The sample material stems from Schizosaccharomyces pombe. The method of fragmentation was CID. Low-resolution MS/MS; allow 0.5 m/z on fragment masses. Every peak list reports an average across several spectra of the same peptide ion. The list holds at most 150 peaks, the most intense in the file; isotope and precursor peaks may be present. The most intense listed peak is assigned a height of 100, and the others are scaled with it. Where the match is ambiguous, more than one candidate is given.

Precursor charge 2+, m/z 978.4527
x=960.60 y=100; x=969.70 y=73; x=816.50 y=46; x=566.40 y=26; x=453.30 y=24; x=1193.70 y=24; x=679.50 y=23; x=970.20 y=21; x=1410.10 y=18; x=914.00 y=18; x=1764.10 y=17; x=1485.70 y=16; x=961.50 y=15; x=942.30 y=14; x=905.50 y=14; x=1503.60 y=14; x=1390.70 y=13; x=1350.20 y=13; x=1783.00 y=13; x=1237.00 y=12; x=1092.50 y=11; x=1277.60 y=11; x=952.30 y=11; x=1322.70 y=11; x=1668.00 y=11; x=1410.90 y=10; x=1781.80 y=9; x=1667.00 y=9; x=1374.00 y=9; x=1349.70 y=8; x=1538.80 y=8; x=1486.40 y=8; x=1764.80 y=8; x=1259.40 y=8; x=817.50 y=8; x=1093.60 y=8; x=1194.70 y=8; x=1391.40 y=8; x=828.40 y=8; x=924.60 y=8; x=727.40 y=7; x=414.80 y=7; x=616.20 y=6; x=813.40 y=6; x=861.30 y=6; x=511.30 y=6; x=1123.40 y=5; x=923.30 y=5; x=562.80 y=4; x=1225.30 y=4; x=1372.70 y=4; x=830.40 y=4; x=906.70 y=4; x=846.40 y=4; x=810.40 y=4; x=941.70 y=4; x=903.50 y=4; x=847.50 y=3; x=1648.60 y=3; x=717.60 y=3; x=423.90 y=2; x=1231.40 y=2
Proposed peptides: {"ESNSESETLYHLIYDR": "99%"}
Calculated monoisotopic mass: 1954.8908 Da
Intensity explained: 49%
Bond coverage: 11 of 15
Protein: Intermembrane lipid transfer protein vps1302 (vps1302, O42926)
Taxon: Schizosaccharomyces pombe
Ions assigned: 969.70: p-H2O++, 816.50: y6+, 566.40: y4+, 453.30: y3+, 1193.70: y9+, 679.50: y5+, 914.00: y15++, 1485.70: b13-H2O+, 1390.70: b12+, 1783.00: b15+ iso1, 1092.50: y8+, 1277.60: b11+, 1322.70: y10+, 1781.80: b15+, 1538.80: y12+, 1764.80: b15-NH3+, 817.50: y6+ iso1, 1093.60: y8+ iso1, 1194.70: y9+ iso1, 616.20: b6-H2O+, 813.40: y13++, 1123.40: b10-NH3+, 1372.70: b12-H2O+, 846.40: b8-H2O+